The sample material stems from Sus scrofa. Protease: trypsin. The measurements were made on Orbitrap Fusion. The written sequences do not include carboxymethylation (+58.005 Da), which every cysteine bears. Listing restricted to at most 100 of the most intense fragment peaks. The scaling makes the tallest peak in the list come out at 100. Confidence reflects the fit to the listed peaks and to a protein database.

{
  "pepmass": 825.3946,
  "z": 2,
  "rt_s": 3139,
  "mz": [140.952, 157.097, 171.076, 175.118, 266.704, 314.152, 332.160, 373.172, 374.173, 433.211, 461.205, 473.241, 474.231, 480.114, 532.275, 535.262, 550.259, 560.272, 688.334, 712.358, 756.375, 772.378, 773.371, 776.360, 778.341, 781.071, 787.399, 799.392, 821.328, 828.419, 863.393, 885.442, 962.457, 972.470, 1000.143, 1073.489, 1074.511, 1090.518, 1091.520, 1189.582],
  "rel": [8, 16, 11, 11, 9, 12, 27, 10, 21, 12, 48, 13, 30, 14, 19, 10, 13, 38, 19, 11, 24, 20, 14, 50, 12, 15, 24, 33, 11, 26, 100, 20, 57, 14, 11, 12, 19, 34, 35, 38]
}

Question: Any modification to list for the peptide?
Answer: Yes. Reportable: oxidation on M13.

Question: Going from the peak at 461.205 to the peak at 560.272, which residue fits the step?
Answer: The spacing comes out at 99.067. That corresponds to valine (V), residue mass 99.068.

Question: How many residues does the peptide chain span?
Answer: Residues: 15.

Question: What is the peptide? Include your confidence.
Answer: SPFEVQVSPEAGM(+15.99)QK [0.99]

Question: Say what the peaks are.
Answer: 157.097 [a2]; 314.152 [b3-H2O]; 332.160 [b3]; 374.173 [internal PFE]; 461.205 [b4]; 473.241 [internal PFEV]; 532.275 [a5]; 550.259 [y5]; 560.272 [b5]; 688.334 [b6]; 712.358 [y7-CH4SO]; 773.371 [y14-NH3(2+)]; 776.360 [y7]; 787.399 [b7]; 799.392 [y8-CH4SO]; 863.393 [y8]; 962.457 [y9]; 1073.489 [y10-NH3]; 1090.518 [y10]; 1091.520 [y10 iso1]; 1189.582 [y11]